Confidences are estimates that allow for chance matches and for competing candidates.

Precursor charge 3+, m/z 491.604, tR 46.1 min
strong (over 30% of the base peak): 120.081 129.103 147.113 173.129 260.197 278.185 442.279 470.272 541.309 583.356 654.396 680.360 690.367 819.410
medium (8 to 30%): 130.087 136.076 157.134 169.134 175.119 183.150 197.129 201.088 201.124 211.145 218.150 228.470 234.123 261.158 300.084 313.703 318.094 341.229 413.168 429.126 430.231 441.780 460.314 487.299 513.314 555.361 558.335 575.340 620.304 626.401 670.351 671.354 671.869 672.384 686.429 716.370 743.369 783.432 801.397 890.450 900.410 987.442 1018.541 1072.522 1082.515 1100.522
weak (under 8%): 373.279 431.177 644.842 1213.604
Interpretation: IARELAEDDSILK
Probability correct: 99%
PTMs: none
Chemical formula: C63H109N17O23
Calculated monoisotopic mass: 1471.7882 Da
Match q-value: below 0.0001
Precursor neutral mass: 1471.790 Da
Order taken from the database: none
Ion assignments:
129.103: y1-H2O+
130.087: y1-NH3+
147.113: y1+
157.134: a2+
173.129: int. SI-CO
201.088: int. AE
201.124: int. SI
260.197: y2+
300.084: int. DDS-H2O
318.094: int. DDS
341.229: b3+
373.279: y3+
430.231: y11+++
431.177: int. DDSI
442.279: a4+
460.314: y4+
470.272: b4+
555.361: a5+
575.340: y5+
583.356: b5+
626.401: a6+
644.842: y11++
654.396: b6+
671.354: y12-H2O++
680.360: y12++
690.367: y6+
783.432: b7+
801.397: y7-H2O+
819.410: y7+
890.450: y8+
1072.522: a10+
1082.515: b10-H2O+
1100.522: b10+
1213.604: b11+

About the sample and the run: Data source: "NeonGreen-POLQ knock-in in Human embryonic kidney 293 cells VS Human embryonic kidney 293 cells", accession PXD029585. Organism(s): Homo sapiens. The sample was digested using trypsin. Spectra were recorded on Orbitrap Exploris 480 using HCD fragmentation.